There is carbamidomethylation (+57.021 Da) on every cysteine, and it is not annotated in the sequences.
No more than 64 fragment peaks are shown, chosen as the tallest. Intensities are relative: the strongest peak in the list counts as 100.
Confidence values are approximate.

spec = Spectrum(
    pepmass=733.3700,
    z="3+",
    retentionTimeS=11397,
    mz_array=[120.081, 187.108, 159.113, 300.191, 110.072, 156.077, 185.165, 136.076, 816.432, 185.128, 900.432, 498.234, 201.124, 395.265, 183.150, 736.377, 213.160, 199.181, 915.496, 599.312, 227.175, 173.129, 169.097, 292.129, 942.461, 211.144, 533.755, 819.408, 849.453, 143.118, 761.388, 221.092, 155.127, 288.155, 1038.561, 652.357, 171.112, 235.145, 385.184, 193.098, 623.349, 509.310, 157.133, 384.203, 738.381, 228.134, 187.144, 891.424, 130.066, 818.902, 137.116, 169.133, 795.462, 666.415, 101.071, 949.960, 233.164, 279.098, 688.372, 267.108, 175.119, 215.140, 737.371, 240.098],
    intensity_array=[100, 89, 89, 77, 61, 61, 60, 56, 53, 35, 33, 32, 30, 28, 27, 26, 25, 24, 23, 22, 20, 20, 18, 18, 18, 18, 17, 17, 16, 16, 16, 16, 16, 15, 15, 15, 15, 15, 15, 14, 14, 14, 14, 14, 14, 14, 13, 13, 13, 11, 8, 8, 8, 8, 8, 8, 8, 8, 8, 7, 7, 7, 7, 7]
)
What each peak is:
* 101.071 = immonium Q
* 110.072 = immonium H
* 136.076 = immonium Y
* 156.077 = y1
* 159.113 = a2
* 169.097 = b2-H2O
* 185.165 = internal VI-CO
* 187.108 = b2
* 187.144 = internal TL-CO
* 193.098 = y3^2
* 199.181 = internal IL-CO
* 213.160 = internal VI
* 215.140 = internal TL
* 227.175 = internal IL
* 228.134 = internal NI
* 267.108 = y2-NH3
* 279.098 = internal YD
* 300.191 = b3
* 385.184 = y3
* 599.312 = y5
* 736.377 = y6
* 761.388 = y13^2
* 818.902 = y14^2
* 819.408 = y14^2+i
* 849.453 = y7
* 891.424 = y15-H2O^2
* 900.432 = y15^2
* 949.960 = y16^2
Best match: SVIVYDTNTENILHTLTQH
Confidence in the match: 90%
Alternative assignments: -
Elemental formula: C96H152N26O33
Backbone bonds with an ion: 10 of 18
Protein: WD repeat, SAM and U-box domain-containing protein 1 (WDSUB1, Q8N9V3)
Location: 262-280
Observed mass: 2197.088 Da

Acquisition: Species of origin: Homo sapiens. MS2 fragmentation method: HCD.